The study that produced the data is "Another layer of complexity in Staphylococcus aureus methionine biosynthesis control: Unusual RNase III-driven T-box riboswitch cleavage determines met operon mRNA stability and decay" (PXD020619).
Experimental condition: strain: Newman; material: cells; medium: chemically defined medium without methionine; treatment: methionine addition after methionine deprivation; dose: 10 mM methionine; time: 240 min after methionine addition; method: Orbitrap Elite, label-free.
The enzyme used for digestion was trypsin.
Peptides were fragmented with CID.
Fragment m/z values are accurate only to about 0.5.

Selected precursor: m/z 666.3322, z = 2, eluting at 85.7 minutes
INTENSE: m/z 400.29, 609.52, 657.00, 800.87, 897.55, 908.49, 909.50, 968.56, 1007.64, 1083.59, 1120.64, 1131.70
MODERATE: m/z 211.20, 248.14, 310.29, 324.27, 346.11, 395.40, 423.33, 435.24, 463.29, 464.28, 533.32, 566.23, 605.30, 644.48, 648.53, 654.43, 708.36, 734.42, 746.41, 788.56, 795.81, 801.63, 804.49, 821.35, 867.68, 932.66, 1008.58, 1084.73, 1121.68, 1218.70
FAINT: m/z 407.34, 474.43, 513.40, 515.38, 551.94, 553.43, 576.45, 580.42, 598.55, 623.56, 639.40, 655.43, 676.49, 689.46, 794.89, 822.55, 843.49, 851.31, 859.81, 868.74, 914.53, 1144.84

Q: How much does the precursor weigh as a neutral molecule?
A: The neutral mass is 1330.650 Da, from (m/z − 1.00728) × 2.

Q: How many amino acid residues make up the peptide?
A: 11 residues long.

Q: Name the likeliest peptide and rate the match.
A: ISYAYEMDVLK, 0.99

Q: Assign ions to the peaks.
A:
407.34: a_4+
435.24: b_4+
474.43: y_4+
580.42: b_5-H2O+
605.30: y_5+
657.00: precursor-H2O++
734.42: y_6+
897.55: y_7+
968.56: y_8+
1131.70: y_9+
1218.70: y_10+